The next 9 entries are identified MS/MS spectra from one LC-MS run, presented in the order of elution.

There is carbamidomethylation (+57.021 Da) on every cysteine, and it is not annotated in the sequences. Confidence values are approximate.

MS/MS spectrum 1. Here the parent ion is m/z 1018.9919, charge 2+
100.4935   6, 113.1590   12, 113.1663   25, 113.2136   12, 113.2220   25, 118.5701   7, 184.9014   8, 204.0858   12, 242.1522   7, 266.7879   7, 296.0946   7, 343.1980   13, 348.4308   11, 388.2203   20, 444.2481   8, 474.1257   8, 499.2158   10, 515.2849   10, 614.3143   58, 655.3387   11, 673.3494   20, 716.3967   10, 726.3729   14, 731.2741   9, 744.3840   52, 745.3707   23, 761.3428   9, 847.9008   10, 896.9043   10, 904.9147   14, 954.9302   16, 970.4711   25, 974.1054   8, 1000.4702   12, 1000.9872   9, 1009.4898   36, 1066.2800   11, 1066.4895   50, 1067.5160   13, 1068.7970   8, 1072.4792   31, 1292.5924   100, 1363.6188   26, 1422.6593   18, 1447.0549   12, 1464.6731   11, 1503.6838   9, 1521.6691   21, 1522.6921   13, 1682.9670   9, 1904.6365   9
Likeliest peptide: KVDTAGTAPEPSHMPESGPK via the M+1 peak
Match probability: 99%
Could also be: none close
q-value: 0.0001
Assigned peaks:
1292.5924 y12
614.3143 y6
744.3840 b8
1066.4895 y10
1009.4898 precursor-18^2
1363.6188 y13
970.4711 b10
673.3494 b7
388.2203 y4
1422.6593 b14
904.9147 y18^2
726.3729 b8-18
1067.5160 b11
343.1980 b3
655.3387 b7-18
1464.6731 y14
515.2849 b5
896.9043 b18^2
1503.6838 y15-18
761.3428 y15^2
444.2481 b4

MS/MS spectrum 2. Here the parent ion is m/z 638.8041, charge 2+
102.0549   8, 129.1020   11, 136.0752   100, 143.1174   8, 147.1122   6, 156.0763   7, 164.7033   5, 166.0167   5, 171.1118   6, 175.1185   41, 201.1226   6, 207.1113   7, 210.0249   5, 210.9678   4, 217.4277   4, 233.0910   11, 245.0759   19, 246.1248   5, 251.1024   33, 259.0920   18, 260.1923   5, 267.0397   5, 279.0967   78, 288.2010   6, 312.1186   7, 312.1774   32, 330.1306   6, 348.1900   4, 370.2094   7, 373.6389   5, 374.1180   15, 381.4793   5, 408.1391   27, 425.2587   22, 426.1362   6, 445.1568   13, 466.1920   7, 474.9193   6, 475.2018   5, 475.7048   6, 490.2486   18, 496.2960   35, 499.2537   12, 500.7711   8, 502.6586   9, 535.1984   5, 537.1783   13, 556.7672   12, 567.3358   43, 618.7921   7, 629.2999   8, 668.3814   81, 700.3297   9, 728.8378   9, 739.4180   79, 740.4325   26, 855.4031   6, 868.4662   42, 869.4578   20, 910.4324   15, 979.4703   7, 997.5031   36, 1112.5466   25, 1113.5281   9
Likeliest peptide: YDEEATAALHR via the M+1 peak
Match probability: 99%
Could also be: none close
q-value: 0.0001
Assigned peaks:
136.0752 immonium Y
668.3814 y6
739.4180 y7
279.0967 b2
567.3358 y5
868.4662 y8
175.1185 y1
997.5031 y9
496.2960 y4
251.1024 a2
312.1774 y2
408.1391 b3
425.2587 y3
245.0759 internal DE
490.2486 y9-18^2
259.0920 internal EE
374.1180 internal DEE
445.1568 internal DEEA
537.1783 b4
556.7672 y10^2
499.2537 y9^2
102.0549 immonium E
629.2999 precursor-18^2
370.2094 y7^2
312.1186 internal EEA-18
330.1306 internal EEA

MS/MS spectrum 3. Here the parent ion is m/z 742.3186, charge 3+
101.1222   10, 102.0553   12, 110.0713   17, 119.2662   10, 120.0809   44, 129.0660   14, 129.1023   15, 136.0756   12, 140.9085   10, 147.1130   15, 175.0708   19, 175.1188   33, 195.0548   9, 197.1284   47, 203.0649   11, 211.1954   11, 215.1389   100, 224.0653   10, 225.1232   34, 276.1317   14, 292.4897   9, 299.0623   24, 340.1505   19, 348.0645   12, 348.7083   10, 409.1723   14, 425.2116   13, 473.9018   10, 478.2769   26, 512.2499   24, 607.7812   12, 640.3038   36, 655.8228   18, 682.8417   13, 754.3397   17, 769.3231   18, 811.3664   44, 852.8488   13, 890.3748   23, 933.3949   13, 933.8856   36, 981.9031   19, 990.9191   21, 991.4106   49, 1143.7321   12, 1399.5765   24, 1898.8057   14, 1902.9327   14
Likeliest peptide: EIDSGGGAHGGPDFDGNGASSYR via the M+2 peak
Match probability: 90%
Could also be: none close
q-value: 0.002
Assigned peaks:
215.1389 a2
811.3664 y8
120.0809 immonium F
640.3038 y6
225.1232 b2-18
175.1188 y1
512.2499 y4
1399.5765 y14
990.9191 y21^2
340.1505 b3-18
981.9031 y21-18^2
175.0708 internal SS
754.3397 y7
110.0713 immonium H
409.1723 internal ASSY
129.0660 internal GA
852.8488 y18-17^2
933.3949 y20^2
425.2116 y3
136.0756 immonium Y
102.0553 a1
203.0649 internal DS

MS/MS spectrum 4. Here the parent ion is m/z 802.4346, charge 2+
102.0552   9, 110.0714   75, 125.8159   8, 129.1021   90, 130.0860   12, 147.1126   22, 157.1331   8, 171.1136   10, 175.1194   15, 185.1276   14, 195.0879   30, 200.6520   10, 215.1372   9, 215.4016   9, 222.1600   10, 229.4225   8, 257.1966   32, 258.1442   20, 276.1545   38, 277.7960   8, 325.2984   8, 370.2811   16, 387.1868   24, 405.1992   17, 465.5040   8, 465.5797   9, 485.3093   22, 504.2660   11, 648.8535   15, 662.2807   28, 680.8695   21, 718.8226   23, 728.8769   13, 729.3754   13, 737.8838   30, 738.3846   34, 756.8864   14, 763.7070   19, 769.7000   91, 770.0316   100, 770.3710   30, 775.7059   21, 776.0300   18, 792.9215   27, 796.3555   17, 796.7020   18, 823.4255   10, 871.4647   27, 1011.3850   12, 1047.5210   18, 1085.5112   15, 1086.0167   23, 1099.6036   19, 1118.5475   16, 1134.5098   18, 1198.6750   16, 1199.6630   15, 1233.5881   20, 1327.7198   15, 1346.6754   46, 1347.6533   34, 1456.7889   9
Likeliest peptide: KKLDATAEELVEEK via the M+1 peak
Match probability: 99%
Could also be: none close
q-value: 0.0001
Assigned peaks:
129.1021 y1-18
1346.6754 y12
276.1545 y2
738.3846 y13^2 13C
257.1966 b2
737.8838 y13^2
792.9215 precursor-18^2
387.1868 y3-18
147.1126 y1
485.3093 b4
1233.5881 y11
258.1442 y2-18
1099.6036 b10
1047.5210 y9
405.1992 y3
1118.5475 y10
370.2811 b3
1198.6750 b11
1327.7198 b12
729.3754 y6-17
728.8769 b13^2
130.0860 y1-17
504.2660 y4
102.0552 immonium E

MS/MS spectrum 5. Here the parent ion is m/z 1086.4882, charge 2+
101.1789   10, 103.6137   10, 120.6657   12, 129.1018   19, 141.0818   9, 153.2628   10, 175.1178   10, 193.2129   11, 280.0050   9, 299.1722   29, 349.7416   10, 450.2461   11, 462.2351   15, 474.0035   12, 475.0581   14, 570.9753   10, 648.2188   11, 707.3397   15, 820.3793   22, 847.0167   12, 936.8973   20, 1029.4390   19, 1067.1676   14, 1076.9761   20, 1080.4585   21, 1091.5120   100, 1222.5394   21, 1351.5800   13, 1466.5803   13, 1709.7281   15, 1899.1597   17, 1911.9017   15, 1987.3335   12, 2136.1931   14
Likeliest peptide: IGQYKDDEMPESAQEFAGR via the M+1 peak
Match probability: 99%
Could also be: none close
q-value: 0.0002
Assigned peaks:
1091.5120 y10
299.1722 b3
820.3793 b7
1222.5394 y11
1080.4585 b9
936.8973 y16^2
1076.9761 precursor-18^2
1029.4390 y18^2
707.3397 y6
1709.7281 y15
462.2351 b4
1351.5800 y12
450.2461 y4
175.1178 y1

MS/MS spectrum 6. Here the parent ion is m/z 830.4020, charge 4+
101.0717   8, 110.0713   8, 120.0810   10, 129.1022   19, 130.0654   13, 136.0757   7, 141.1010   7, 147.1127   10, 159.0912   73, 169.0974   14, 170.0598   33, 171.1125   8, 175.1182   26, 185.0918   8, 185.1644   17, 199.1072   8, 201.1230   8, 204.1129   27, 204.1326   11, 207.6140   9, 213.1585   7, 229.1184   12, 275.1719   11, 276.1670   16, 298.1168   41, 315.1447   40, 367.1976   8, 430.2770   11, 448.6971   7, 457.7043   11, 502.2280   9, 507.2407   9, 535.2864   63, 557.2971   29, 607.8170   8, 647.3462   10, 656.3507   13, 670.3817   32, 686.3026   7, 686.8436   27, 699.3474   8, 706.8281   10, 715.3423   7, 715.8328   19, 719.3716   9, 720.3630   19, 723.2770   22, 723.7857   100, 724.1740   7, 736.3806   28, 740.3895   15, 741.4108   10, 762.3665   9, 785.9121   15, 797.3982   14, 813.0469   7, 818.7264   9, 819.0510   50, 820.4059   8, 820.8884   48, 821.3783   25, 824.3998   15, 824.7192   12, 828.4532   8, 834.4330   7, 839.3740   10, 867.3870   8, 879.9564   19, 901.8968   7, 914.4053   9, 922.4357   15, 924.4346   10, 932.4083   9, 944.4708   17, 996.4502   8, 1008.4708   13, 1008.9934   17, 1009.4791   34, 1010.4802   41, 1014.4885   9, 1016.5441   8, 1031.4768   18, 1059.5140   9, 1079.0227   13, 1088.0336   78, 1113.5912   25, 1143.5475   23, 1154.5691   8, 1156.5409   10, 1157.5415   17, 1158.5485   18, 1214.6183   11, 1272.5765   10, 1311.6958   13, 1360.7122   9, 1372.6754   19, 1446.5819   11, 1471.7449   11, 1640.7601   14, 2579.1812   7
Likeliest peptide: HDSVFGSTTVSTSDATTGSPAPTPSTSAPVAVER via the M+1 peak
Match probability: 90%
Could also be: none close
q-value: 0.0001
Assigned peaks:
670.3817 y6
557.2971 y11^2
175.1182 y1
1113.5912 y11
1031.4768 b10
740.3895 y15^2
656.3507 y13^2
1311.6958 y13
1214.6183 y12
457.7043 b9-18^2
647.3462 y13-18^2
120.0810 immonium F
741.4108 y7
932.4083 b9
507.2407 b10-18^2
914.4053 b9-18
607.8170 y12^2
828.4532 y8
867.3870 b18-18^2
1016.5441 y10
110.0713 immonium H

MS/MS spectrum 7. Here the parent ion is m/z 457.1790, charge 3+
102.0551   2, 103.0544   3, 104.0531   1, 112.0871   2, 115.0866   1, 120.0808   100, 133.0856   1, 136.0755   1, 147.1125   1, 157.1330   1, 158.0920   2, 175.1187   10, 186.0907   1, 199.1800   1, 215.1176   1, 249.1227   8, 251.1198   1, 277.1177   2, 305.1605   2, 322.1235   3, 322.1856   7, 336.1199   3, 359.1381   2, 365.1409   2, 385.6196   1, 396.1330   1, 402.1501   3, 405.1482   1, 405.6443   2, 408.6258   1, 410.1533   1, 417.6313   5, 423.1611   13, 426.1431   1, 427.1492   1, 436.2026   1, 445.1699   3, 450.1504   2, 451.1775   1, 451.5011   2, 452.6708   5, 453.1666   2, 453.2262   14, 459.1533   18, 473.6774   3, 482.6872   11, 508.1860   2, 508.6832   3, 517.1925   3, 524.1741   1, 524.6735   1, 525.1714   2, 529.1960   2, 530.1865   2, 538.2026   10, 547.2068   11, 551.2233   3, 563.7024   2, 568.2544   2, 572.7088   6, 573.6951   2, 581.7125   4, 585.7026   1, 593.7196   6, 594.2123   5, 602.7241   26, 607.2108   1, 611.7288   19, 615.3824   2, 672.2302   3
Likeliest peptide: FEELNMDMFR with a calcium ion in place of two protons (+37.947 Da) (unlocalised)
Match probability: 90%
Could also be: none close
Assigned peaks:
120.0808 immonium F
602.7241 y9-18^2
611.7288 y9^2
453.2262 y3
547.2068 y8^2
482.6872 y7^2
175.1187 y1
538.2026 y8-18^2
249.1227 a2
322.1856 y2
417.6313 y6-17^2
473.6774 y7-18^2
102.0551 immonium E
112.0871 immonium R-17
305.1605 y2-17
451.5011 precursor-17^3
158.0920 y1-17
365.1409 y8^3
277.1177 b2
104.0531 immonium M
436.2026 y3-17
426.1431 y6^2
451.1775 precursor-18^3

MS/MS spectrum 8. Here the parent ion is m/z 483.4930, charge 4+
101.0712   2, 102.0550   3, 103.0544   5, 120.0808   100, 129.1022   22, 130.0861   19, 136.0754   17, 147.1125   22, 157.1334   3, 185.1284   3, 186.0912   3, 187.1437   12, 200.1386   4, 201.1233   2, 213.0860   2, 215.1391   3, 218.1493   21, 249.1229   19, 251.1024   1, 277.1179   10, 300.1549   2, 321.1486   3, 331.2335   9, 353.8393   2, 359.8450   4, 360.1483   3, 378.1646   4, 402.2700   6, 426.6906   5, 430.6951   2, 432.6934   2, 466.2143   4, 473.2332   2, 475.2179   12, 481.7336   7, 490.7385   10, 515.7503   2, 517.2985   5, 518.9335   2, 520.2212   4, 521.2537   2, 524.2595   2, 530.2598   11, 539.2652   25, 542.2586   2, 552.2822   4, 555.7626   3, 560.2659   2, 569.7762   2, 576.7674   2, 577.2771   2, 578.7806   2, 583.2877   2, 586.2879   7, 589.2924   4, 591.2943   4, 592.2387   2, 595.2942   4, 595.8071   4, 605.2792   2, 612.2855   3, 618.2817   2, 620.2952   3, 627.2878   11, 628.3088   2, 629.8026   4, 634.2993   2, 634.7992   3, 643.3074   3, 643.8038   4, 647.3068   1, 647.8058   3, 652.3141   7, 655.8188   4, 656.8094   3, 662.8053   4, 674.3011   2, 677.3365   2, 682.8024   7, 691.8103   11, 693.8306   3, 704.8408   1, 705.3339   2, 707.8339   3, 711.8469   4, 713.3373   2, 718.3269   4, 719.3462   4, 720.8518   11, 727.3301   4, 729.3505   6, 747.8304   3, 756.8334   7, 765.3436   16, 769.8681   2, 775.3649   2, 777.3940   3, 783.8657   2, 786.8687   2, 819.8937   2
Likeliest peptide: FETLSYLPPLSQDALAK with a calcium ion in place of two protons (+37.947 Da) (unlocalised)
Match probability: 90%
Could also be: none close
Assigned peaks:
120.0808 immonium F
539.2652 y10^2
147.1125 y1
129.1022 y1-18
218.1493 y2
130.0861 y1-17
249.1229 a2
136.0754 immonium Y
187.1437 internal TL-28
530.2598 y10-18^2
720.8518 y13^2
490.7385 y9^2
277.1179 b2
331.2335 y3
481.7336 y9-18^2
402.2700 y4
378.1646 b3
711.8469 y13-18^2
595.8071 y11^2
200.1386 y2-18
102.0550 immonium E
777.3940 y14^2
185.1284 internal AL
215.1391 internal TL
157.1334 internal AL-28
677.3365 y12^2
560.2659 b5-18
101.0712 immonium Q
473.2332 b4-18
201.1233 y2-17
251.1024 internal SY

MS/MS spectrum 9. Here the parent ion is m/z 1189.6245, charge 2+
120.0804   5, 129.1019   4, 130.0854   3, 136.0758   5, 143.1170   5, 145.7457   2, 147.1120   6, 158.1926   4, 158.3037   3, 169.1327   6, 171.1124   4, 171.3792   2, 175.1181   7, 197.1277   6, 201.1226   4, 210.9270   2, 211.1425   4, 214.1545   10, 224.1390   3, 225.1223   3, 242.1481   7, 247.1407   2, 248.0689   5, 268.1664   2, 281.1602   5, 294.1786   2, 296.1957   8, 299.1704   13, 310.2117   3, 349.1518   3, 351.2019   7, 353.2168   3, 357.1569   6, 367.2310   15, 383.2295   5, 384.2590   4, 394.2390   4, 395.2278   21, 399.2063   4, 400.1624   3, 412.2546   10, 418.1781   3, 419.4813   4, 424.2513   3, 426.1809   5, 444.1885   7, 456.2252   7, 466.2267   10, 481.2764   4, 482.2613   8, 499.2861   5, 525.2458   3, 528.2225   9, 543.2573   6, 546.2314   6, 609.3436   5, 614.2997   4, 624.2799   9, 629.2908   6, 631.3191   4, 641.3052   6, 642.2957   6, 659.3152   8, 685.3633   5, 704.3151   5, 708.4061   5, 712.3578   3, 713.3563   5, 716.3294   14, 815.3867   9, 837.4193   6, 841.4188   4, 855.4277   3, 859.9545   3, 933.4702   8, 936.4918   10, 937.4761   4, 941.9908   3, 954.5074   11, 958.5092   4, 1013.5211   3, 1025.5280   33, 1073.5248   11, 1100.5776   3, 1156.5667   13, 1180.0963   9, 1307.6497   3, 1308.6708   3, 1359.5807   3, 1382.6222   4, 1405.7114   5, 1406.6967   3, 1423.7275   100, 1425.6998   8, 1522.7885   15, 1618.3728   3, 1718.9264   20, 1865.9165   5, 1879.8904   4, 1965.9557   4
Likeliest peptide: QIGISCPVVPGIMPIVSYN(deam)GFK via the M+1 peak
Match probability: 90%
Could also be: none close
Assigned peaks:
1423.7275 y13
1025.5280 y9
395.2278 b4-17
1718.9264 y16
367.2310 internal VPGI
1522.7885 y14
716.3294 y6
1156.5667 y10
299.1704 b3
954.5074 b9
466.2267 y4
412.2546 b4
214.1545 a2
936.4918 b9-18
1180.0963 precursor-18^2
815.3867 y7
659.3152 b6
296.1957 internal PVV
482.2613 b5-17
444.1885 internal SCPV
351.2019 y3
242.1481 b2
456.2252 internal CPVV
641.3052 b6-18
629.2908 y5
147.1120 y1
837.4193 b8-18
197.1277 internal PV
357.1569 internal CPV
642.2957 b6-17
169.1327 internal PV-28
609.3436 internal PGIMPI
499.2861 b5
120.0804 immonium F
143.1170 internal IG-28
281.1602 b3-18
1405.7114 y13-18
136.0758 immonium Y
248.0689 internal SC
481.2764 b5-18
631.3191 a6
211.1425 internal PI
399.2063 internal PGIM
384.2590 a4
1965.9557 y18
937.4761 b9-17
171.1124 internal IG
129.1019 y1-18
394.2390 b4-18
201.1226 internal IS
224.1390 b2-18
1406.6967 y13-17
855.4277 b8
1308.6708 y12-18
712.3578 y13^2
310.2117 internal PIV
130.0854 y1-17
353.2168 internal VVPG
859.9545 y16^2
225.1223 b2-17
294.1786 y2
268.1664 internal PGI

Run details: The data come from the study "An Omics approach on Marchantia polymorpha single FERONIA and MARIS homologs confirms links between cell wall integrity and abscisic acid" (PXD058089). Biological source: Marchantia polymorpha. Digestion was done with trypsin. Peptides were fragmented with HCD and the spectra were recorded on Q Exactive Plus.